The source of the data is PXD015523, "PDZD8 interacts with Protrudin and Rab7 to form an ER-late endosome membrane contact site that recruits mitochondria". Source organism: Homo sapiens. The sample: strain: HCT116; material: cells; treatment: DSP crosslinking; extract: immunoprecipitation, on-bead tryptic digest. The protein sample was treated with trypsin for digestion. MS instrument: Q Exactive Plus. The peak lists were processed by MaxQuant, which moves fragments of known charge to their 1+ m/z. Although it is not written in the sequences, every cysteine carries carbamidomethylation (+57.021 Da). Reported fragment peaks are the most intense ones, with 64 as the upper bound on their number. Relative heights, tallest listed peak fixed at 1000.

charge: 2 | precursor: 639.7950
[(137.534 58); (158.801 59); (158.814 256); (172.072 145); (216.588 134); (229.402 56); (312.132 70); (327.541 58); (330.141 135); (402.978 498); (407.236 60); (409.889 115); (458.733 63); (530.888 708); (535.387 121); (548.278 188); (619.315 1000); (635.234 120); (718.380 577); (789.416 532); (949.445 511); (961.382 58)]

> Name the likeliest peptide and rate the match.
NGGTCAVASNTAR
Confidence: 99%
Next best: n/a

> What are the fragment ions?
548.278  y5
619.315  y6
718.380  y7
789.416  y8
949.445  y9
172.072  b2
330.141  b4
312.132  b4-H2O

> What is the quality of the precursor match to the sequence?
The calculated m/z is 639.7964, so the error is -2.2 ppm.